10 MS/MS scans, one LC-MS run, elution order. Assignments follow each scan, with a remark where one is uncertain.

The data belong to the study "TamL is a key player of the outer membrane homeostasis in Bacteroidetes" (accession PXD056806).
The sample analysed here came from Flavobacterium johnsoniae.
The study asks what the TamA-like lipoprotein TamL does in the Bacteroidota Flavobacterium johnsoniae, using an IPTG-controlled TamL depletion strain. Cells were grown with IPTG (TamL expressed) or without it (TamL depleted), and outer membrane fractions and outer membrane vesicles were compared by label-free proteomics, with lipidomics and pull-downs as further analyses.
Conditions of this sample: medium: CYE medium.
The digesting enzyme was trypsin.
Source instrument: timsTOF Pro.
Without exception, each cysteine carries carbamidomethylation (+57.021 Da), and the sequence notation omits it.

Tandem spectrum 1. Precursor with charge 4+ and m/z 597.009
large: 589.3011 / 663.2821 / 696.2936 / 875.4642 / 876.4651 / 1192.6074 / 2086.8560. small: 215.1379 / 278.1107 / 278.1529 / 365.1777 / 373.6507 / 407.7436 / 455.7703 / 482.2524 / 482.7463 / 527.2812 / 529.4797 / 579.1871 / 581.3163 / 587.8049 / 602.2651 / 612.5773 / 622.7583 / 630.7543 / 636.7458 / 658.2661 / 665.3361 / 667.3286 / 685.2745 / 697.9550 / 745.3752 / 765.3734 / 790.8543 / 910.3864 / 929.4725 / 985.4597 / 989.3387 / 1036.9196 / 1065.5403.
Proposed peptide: NAIPHCDSFEDNGYTKEEMK [weak, 60%]
Marked peaks:
ion	m/z
y2	278.1529
y11-H2O 2+	663.2821
y17 3+	696.2936
y6	765.3734
y8	985.4597
y17	2086.8560

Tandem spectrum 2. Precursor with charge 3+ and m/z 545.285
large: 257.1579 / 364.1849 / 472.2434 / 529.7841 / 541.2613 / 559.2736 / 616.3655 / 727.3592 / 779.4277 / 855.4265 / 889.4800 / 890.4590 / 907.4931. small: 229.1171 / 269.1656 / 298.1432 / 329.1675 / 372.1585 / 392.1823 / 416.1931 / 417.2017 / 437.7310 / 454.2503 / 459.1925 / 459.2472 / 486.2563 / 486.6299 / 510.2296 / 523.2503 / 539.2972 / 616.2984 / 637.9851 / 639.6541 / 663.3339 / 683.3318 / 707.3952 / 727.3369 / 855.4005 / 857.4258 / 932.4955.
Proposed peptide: KEDVSPAQYDLIQK [strong, 90%]
Cleavages seen: 5 of 13; Protein match: Uncharacterized protein (Fjoh_2853, A5FFZ4); Residues: 25-38
Marked peaks:
ion	m/z
int DL	229.1171
b7 2+	364.1849
int YDL	392.1823
y7 2+	454.2503
b4	472.2434
y9-NH3 2+	529.7841
b5-H2O	541.2613
b5	559.2736
y5	616.3655
b7	727.3592
y6	779.4277
b8	855.4265
y7-H2O	889.4800
y7-NH3	890.4590
y7	907.4931

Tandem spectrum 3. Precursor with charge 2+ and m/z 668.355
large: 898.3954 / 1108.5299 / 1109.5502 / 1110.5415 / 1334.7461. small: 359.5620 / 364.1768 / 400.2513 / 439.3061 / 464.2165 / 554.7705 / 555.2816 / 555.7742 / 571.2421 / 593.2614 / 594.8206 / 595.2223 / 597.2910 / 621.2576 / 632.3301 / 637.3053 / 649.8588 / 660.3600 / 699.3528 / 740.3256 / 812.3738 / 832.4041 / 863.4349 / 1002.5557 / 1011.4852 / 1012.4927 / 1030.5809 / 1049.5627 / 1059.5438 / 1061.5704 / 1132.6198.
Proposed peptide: VKPISAFEADMK [very strong, 99%]
Cleavages seen: 6 of 11; Protein match: Basic amino acid/polyamine antiporter, APA family (SAMN05444388_11360, A0A1M5U9L9); Residues: 6-17
Marked peaks:
ion	m/z
y4	464.2165
y10 2+	554.7705
y5	593.2614
y6	740.3256
y8	898.3954
y9	1011.4852
y10	1108.5299

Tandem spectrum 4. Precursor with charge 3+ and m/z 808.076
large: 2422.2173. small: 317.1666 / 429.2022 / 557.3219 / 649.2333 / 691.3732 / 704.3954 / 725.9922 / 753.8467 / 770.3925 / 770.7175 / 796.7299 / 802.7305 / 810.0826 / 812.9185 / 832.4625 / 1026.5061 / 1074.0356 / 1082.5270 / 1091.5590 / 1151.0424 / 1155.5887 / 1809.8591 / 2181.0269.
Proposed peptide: IKEELGEENYEKQQFPLAEK [weak, 45%]; IKEEIGEENYEKQQFPLAEK [weak, 45%]
The sequence fits with Ile and with Leu.
Marked peaks (top candidate):
ion	m/z
y5	557.3219
y6	704.3954
y7	832.4625
y17 2+	1026.5061
b18 2+	1074.0356
y15	1809.8591
y18	2181.0269
precursor	2422.2173

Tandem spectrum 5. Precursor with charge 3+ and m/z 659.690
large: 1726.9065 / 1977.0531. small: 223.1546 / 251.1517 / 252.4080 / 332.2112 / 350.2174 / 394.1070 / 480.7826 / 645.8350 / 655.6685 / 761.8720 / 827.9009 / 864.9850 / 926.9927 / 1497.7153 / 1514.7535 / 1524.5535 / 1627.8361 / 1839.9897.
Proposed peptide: HIVLPEGNDDRIITAASR [weak, 60%]
Marked peaks:
ion	m/z
a2	223.1546
b2	251.1517
b3-H2O	332.2112
b3	350.2174
y14-NH3	1497.7153
y14	1514.7535
y15	1627.8361
y16	1726.9065
y17	1839.9897
precursor	1977.0531

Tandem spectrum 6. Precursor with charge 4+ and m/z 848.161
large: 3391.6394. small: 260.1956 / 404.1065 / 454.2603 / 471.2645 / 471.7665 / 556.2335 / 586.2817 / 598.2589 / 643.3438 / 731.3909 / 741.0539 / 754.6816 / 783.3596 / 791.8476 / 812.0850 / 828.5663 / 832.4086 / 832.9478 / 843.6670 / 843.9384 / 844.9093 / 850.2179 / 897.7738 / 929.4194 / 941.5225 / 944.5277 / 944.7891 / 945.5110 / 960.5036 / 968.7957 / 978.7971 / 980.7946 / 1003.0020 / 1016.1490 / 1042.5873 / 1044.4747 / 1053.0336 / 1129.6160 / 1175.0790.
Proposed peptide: NTLKDAGMNPEDVDHINTHGTSTPLGDVAELK [strong, 90%]
Cleavages seen: 8 of 31; Protein match: 3-oxoacyl-[acyl-carrier-protein] synthase 2 (SAMN05444388_101803, A0A1M5HCY0); Residues: 287-318
Marked peaks:
ion	m/z
y2	260.1956
y9 2+	471.2645
y9 2+ isotope	471.7665
b11 2+	586.2817
b6	643.3438
y7	731.3909
b22 3+	783.3596
precursor-H2O 4+	843.6670
y9	941.5225
y19 2+	1003.0020
y10	1042.5873
y11	1129.6160

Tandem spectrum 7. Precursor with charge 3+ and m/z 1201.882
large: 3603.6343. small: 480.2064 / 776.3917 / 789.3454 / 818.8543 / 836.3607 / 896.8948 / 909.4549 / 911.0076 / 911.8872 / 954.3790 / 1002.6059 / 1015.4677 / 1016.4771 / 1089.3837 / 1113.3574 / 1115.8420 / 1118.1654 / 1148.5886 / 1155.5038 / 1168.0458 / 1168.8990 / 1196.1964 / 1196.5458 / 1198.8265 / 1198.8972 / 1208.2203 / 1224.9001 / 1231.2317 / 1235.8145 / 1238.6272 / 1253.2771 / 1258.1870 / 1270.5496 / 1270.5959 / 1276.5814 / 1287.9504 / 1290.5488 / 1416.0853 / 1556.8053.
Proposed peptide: AAEHAEPYWTNSAFGGMPTYQLGANYPNDFVGK [weak, 60%]
Marked peaks:
ion	m/z
y7	776.3917
b16-H2O 2+	836.3607
b21 2+	1155.5038
precursor-NH3 3+	1196.1964
b11	1270.5496
precursor	3603.6343

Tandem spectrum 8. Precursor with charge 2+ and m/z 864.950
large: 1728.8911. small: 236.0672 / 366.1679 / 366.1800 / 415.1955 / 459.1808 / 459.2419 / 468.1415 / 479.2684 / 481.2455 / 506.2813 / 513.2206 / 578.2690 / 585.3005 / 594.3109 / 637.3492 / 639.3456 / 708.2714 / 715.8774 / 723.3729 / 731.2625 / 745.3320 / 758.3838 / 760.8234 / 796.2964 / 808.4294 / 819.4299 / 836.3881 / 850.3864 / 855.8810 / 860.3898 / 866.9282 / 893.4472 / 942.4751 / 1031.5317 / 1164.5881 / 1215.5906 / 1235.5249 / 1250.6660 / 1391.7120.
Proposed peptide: LHDIWVLEELNGYK [strong, 90%]
Cleavages seen: 5 of 13; Protein match: Heat shock protein HslJ (SAMN05444388_102151, A0A1M5IKW5); Residues: 148-161
Marked peaks:
ion	m/z
b3	366.1800
b4	479.2684
y4	481.2455
y6	723.3729
y13 2+	808.4294
y10	1250.6660

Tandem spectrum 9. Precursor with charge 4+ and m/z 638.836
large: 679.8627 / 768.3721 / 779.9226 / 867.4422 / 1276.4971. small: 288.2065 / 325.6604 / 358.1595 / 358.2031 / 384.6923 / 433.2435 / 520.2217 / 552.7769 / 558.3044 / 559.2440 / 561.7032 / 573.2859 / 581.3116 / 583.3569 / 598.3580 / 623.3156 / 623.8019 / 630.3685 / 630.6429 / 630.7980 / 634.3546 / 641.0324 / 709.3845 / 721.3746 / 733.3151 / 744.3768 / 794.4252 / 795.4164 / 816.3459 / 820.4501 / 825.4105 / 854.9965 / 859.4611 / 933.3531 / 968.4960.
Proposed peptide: INVALSESTSKLDEVVVMGFASQK [strong, 90%]
Cleavages seen: 6 of 23; Protein match: SusC-like TonB-dependent receptor (Fjoh_4814, A5FAF5); Residues: 89-112
Marked peaks:
ion	m/z
int LDE	358.1595
y7 2+	384.6923
y4	433.2435
b6	598.3580
b13 2+	679.8627
b7-H2O	709.3845
b14 2+	744.3768
y7	768.3721
y8	867.4422

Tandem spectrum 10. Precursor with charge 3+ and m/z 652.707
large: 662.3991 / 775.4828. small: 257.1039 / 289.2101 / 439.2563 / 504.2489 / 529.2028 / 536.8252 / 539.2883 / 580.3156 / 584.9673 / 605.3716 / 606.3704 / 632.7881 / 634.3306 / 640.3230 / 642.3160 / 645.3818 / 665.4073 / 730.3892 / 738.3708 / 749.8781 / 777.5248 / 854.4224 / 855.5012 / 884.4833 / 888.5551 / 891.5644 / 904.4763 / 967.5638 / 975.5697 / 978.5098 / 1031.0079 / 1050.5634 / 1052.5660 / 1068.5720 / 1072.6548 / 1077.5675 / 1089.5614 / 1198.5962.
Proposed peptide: ITIENVVDPSIIGGFILR [strong, 90%]
Cleavages seen: 5 of 17; Protein match: ATP synthase subunit delta (atpH, A5FL33); Residues: 137-154
Marked peaks:
ion	m/z
b4-H2O	439.2563
y10 2+	536.8252
y5	605.3716
y6-NH3	645.3818
y6	662.3991
y7	775.4828
b8	884.4833
y8	888.5551
b10-H2O	1050.5634
b10	1068.5720
y10	1072.6548